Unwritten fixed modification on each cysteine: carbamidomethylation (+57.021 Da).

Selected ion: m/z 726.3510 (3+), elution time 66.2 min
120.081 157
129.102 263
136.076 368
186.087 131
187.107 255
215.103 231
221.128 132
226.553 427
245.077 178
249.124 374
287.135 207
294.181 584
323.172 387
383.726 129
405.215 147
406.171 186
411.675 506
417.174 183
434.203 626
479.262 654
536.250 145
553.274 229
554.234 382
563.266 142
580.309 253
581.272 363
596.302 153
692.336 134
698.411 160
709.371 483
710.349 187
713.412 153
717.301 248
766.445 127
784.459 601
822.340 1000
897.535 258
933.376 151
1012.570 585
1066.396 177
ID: KLIEQTAIDVDEPGFDHYS [90%]
Mods: none
Chemical formula: C97H145N23O34
Precursor mass error: -0.6 ppm
Bond coverage: 7 of 18
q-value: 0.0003
From protein: Peptidase S8 (CBS1_04240, A0ABX5QRB4)
Species: Fervidobacterium changbaicum
Peptide ends: one end was not made by the enzyme
Order not fixed by the main ion series: K1-T6, D11-E12, P13-D16, H17-S19
Fragment assignments: y3 (406.171); y7 (822.340); y7^2 (411.675); y9 (1066.396); b6 (713.412); b7 (784.459); b8 (897.535); b9 (1012.570); y8-18 (933.376); b7-18 (766.445); b7-18^2 (383.726); internal PGFD (417.174); internal PGFDH (554.234); internal PGFDHY (717.301); immonium F (120.081); immonium Y (136.076)

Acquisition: Biological source: Fervidobacterium changbaicum. Conditions of this sample: strain: CBS-1; genome: CP026721. Peptides were produced with trypsin as the protease. Acquisition was done on Orbitrap Exploris 480.